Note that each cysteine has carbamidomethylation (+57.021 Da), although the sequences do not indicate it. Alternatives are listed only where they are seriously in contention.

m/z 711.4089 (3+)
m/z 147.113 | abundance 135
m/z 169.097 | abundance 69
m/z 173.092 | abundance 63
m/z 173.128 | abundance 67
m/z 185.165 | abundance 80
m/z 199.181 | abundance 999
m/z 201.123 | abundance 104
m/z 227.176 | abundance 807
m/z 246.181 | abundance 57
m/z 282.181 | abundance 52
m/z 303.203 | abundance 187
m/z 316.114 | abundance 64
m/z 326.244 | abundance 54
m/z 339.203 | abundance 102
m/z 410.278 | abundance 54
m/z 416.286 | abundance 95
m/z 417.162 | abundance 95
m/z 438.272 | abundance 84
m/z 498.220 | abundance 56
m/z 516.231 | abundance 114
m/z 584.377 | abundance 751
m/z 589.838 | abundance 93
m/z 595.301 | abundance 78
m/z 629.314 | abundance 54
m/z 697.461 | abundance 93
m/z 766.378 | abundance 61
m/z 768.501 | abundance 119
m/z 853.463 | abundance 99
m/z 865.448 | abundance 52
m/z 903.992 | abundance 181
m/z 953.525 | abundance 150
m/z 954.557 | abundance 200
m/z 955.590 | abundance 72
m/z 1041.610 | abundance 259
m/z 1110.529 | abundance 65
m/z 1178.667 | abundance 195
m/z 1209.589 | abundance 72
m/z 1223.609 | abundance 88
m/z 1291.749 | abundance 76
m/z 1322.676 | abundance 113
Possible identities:
#1 ILVTAEDVLHSWAIPALGVK - 0.99
Formula: C100H162N24O27
Calculated mass: 2131.2041 Da
Matched intensity: 85%
Backbone bonds with an ion: 13 of 19
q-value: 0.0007
Protein: Cytochrome c oxidase subunit 2 (COX2, G9L9I2)
Residues: 152-171
Peak annotations: y1 at 147.113 | internal-PA at 169.097 | internal-TA at 173.092 | internal-VT-CO at 173.128 | a2 at 199.181 | internal-VT at 201.123 | b2 at 227.176 | y2 at 246.181 | internal-AIP at 282.181 | y3 at 303.203 | internal-AED at 316.114 | b3 at 326.244 | internal-PALG at 339.203 | y4 at 416.286 | internal-TAED at 417.162 | internal-PALGV at 438.272 | y6 at 584.377 | y11 2+ at 589.838 | y7 at 697.461 | y8 at 768.501 | y16 2+ at 853.463 | y17 2+ at 903.992 | y18 2+ at 953.525 | b9 at 954.557 | y10 at 1041.610 | y11 at 1178.667 | y12 at 1291.749

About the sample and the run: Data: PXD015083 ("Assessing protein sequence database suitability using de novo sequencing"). Sample conditions: organism: Leucoraja erinacea (little skate); material: ampullae of Lorenzini hydrogel; extract: tryptic digest, MCX solid phase extraction. The digestion used trypsin. Spectra were acquired by HCD fragmentation.